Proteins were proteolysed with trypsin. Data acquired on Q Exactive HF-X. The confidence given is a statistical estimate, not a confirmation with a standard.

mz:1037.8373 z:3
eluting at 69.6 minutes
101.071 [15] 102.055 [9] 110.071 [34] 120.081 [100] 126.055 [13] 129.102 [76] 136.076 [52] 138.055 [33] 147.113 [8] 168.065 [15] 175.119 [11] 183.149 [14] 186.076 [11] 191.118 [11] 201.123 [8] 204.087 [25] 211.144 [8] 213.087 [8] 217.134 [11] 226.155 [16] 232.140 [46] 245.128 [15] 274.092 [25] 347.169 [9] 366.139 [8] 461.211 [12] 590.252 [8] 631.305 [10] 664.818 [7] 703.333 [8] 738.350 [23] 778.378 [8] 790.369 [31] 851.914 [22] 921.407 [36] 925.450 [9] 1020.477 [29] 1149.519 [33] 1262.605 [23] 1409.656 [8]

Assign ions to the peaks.
immonium E (102.055); immonium H (110.071); immonium F (120.081); immonium Y (136.076); y1+ (175.119); PL-CO internal (183.149); SL internal (201.123); PL internal (211.144); a2+ (217.134); y2+ (232.140); b2+ (245.128); y3+ (347.169); y4+ (461.211); y5+ (590.252); b11++ (631.305); y6+ (703.333); b13++ (738.350); y7+ (790.369); b15++ (851.914); y8+ (921.407); b16++ (925.450); y9+ (1020.477); y10+ (1149.519); y11+ (1262.605)

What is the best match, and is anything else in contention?
FPLYNLGFGHDVDLNFLEVMSLENN(deam)GR (0.99)